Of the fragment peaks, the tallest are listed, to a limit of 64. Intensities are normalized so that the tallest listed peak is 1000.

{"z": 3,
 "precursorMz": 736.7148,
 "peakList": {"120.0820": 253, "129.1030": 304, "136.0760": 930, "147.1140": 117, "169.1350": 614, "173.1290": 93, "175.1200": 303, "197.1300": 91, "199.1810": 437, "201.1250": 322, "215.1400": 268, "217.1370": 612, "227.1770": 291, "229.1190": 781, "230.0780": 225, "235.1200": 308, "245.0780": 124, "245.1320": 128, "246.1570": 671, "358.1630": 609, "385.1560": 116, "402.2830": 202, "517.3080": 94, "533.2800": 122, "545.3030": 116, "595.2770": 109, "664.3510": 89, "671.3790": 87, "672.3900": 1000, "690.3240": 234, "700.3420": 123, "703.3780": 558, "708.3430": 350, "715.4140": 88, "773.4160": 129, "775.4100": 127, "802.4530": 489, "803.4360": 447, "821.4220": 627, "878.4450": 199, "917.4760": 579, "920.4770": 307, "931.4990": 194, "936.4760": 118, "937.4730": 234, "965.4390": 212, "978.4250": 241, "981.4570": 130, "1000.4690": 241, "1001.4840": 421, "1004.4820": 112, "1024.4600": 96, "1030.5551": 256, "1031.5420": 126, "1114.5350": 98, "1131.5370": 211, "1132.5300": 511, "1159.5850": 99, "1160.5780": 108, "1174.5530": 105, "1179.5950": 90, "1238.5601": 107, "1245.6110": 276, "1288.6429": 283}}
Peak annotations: 175.1200 is y1 +R, 402.2830 is y3 +KV, 517.3080 is y4 +D, 703.3780 is y6 +GE, 802.4530 is y7 +V, 917.4760 is y8 +D, 1030.5551 is y9 +I, 1159.5850 is y10 +E, 1288.6429 is y11 +E, 235.1200 is b2 +HP, 708.3430 is b7, 821.4220 is b8 +L, 920.4770 is b9 +V, 690.3240 is b7-H2O, 1160.5780 is b11-H2O, 358.1630 is VEE internal
Interpretation: HPSADSLLVEEIDVGEDKVR 99%
PTMs: none
Chemical formula: C94H154N26O35
Precursor error: +7.0 ppm
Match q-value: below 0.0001
Order taken from the database: H1-P2, S3-L7, G15-E16, K18-V19

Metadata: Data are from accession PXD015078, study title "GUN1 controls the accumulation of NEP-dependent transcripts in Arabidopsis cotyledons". Species sampled: Arabidopsis thaliana. Sample conditions: strain: Col-0; genotype: wild type; material: seedlings (cotyledons); treatment: lincomycin; time: 6 days after sowing; extract: soluble protein fraction. Enzyme: trypsin. Spectra from Q Exactive.